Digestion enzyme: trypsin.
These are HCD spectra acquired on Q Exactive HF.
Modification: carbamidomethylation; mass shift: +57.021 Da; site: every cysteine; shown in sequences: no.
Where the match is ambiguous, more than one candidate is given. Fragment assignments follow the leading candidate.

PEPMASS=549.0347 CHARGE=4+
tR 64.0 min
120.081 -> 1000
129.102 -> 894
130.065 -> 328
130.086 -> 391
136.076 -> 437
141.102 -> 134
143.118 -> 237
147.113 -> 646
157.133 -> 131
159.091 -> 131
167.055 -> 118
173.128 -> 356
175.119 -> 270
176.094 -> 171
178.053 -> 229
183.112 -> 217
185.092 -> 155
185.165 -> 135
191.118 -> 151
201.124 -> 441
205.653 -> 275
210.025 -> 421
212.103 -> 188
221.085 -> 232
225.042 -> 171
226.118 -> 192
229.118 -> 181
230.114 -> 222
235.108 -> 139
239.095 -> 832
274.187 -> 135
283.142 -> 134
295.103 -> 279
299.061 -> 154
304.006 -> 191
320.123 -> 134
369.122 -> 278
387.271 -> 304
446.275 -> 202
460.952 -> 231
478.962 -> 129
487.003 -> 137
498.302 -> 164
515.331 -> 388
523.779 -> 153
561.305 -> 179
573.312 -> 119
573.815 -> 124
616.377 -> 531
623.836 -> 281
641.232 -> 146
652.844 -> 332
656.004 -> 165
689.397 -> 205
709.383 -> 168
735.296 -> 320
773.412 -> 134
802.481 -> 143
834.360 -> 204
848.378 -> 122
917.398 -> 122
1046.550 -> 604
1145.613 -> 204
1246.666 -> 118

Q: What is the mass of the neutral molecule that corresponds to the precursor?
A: The value is 2192.110 Da, the product of (m/z − 1.00728) and 4.

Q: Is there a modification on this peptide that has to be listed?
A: None.

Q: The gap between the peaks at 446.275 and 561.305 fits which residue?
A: Gap of 115.030 observed, consistent with residue mass 115.027 for aspartate (D).

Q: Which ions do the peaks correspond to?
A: y1 +K 147.113, y3 +WI 446.275, y4 +D 561.305, y5 +K 689.397, y6 +L 802.481, y8 +DE 1046.550, y8 2+ 523.779, y9 +V 1145.613, y9 2+ 573.312, y10 +T 1246.666, y10 2+ 623.836, b2 +ID 229.118, b8 848.378, y1-H2O 129.102, y1-NH3 130.086, a2 201.124, internal DGF 320.123, immonium F 120.081, immonium W 159.091, y9 2+ isotope 573.815

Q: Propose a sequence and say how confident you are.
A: IDGDKDGFVTVDELKDWIK
Reliability: 99%
Close rivals: n/a

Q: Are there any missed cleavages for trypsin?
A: After K5 and K15; 2 in total.

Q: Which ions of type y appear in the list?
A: y1, y3, y4, y5, y6, y8, y9 and y10.